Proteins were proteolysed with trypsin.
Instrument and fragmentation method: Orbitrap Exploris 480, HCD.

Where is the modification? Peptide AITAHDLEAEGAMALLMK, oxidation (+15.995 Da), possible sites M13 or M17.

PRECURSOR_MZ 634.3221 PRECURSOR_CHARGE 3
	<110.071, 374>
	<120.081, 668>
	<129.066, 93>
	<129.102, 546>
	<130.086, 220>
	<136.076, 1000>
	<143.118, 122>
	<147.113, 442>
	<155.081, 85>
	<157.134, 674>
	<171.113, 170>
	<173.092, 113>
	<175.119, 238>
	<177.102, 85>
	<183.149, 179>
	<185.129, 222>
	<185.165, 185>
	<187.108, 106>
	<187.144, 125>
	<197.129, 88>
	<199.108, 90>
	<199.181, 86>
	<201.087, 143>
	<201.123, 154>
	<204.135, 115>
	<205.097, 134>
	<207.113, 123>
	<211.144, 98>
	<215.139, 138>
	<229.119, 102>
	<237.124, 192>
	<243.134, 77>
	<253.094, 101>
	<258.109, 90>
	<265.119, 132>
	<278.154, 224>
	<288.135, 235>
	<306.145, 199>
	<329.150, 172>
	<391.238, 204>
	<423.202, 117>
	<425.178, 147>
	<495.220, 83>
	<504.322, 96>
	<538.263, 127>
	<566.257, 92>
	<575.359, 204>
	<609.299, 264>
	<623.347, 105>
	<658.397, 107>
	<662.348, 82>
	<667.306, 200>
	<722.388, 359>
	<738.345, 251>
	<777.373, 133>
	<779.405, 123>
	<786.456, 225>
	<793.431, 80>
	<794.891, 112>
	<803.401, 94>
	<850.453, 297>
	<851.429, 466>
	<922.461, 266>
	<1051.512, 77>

Placement on M13 fits y2 at 278.154, y3 at 391.238 and y5 at 575.359; placement on M17 does not. The modification is located at M13, i.e. AITAHDLEAEGAM[Oxidation]ALLMK.

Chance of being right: 99%
What each peak is:
m/z 147.11: y1 +K
m/z 278.15: y2 +M
m/z 391.24: y3 +L
m/z 504.32: y4 +L
m/z 575.36: y5 +A
m/z 793.43: y7 +AM[Oxidation]
m/z 850.45: y8 +G
m/z 185.13: b2 +AI
m/z 609.30: b6
m/z 722.39: b7 +L
m/z 851.43: b8 +E
m/z 922.46: b9 +A
m/z 1051.51: b10 +E
m/z 129.10: y1-H2O
m/z 130.09: y1-NH3
m/z 658.40: y6-CH4SO
m/z 786.46: y8-CH4SO
m/z 803.40: b16-H2O++
m/z 157.13: a2
m/z 258.11: AEG internal
m/z 425.18: TAHD internal
m/z 495.22: HDLE internal
m/z 110.07: immonium H